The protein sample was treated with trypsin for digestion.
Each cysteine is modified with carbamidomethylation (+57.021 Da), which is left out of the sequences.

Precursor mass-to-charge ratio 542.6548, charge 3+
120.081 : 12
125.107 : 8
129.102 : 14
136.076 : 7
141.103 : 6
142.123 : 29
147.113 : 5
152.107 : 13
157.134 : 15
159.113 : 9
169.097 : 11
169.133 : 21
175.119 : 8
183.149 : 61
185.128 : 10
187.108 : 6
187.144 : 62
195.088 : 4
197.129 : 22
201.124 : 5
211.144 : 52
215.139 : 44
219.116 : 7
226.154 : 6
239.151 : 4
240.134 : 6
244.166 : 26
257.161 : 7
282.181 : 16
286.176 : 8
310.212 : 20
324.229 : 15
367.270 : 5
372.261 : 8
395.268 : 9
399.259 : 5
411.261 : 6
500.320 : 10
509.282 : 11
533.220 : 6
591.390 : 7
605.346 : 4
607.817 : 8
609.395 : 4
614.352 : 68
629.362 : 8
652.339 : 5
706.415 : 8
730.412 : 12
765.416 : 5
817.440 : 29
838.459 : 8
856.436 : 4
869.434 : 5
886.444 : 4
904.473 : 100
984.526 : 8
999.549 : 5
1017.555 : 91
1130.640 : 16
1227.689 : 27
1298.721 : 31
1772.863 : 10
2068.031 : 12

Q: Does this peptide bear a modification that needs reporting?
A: None to report.

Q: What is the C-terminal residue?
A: It is lysine (K).

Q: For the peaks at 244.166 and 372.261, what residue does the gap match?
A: Spacing 128.095 -> lysine (K), residue mass 128.095.

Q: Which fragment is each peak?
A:
147.113 → y1 +K
244.166 → y2 +P
372.261 → y3 +K
500.320 → y4 +Q
629.362 → y5 +E
730.412 → y6 +T
817.440 → y7 +S
904.473 → y8 +S
1017.555 → y9 +I
509.282 → y9²⁺
1130.640 → y10 +I
1227.689 → y11 +P
614.352 → y11²⁺
1298.721 → y12 +A
706.415 → y13²⁺ +L
215.139 → b2 +LT
399.259 → b4 +LA
609.395 → b6 +PI
129.102 → y1-H2O
226.154 → y2-H2O
999.549 → y9-H2O
605.346 → y11-H2O²⁺
197.129 → b2-H2O
310.212 → b3-H2O
591.390 → b6-H2O
187.144 → a2
141.103 → int AP-CO
157.134 → int LA-CO
169.097 → int AP
183.149 → int PI-CO
185.128 → int LA
201.124 → int IS
211.144 → int PI
257.161 → int QK
282.181 → int LAP
286.176 → int TLA
324.229 → int PII
395.268 → int LAPI
411.261 → int PIIS

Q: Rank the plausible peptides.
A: LTLAPIISSTEQKPK [0.99]